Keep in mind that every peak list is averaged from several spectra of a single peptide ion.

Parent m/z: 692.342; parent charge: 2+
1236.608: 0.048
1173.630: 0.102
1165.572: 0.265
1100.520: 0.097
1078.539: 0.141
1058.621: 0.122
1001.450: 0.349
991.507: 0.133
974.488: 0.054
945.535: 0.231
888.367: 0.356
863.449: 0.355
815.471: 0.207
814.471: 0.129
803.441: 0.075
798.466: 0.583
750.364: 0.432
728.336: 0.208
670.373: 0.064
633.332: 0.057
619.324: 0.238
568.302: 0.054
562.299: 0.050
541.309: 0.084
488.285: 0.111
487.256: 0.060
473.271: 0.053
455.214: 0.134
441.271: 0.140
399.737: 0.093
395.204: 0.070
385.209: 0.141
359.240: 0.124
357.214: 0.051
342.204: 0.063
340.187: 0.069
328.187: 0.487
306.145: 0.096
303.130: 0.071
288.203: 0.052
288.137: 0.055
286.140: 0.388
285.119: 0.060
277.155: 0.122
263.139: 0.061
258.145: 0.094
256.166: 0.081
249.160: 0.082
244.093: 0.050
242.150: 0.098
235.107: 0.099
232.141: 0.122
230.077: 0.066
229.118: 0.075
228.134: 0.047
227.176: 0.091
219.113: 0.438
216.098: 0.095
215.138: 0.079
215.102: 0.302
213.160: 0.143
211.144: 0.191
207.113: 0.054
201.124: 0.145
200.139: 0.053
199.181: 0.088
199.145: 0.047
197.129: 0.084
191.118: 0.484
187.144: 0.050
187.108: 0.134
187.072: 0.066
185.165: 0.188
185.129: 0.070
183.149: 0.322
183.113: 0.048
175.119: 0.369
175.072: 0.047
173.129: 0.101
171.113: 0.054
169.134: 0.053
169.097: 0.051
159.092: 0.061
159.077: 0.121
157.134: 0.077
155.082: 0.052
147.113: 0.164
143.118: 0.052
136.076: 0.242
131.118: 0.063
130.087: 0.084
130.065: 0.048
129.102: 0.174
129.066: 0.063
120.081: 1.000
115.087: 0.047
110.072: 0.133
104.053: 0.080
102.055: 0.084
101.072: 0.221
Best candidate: FASSQLMMEAIR, firm
Monoisotopic mass: 1382.6686 Da
Order taken from the database: none
Matched peaks: {"175.119": "y1", "288.203": "y2", "359.240": "y3", "488.285": "y4", "619.324": "y5", "750.364": "y6", "863.449": "y7", "991.507": "y8", "1078.539": "y9", "1165.572": "y10", "1236.608": "y11", "219.113": "b2", "306.145": "b3", "974.488": "y8-NH3", "487.256": "y8-H2O++", "288.137": "b3-H2O", "191.118": "a2", "285.119": "internal SSQ-H2O", "303.130": "internal SSQ", "101.072": "imm Q", "102.055": "imm E", "104.053": "imm M", "120.081": "imm F"}

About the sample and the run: The sample was taken from Escherichia coli. Peptides were fragmented with HCD.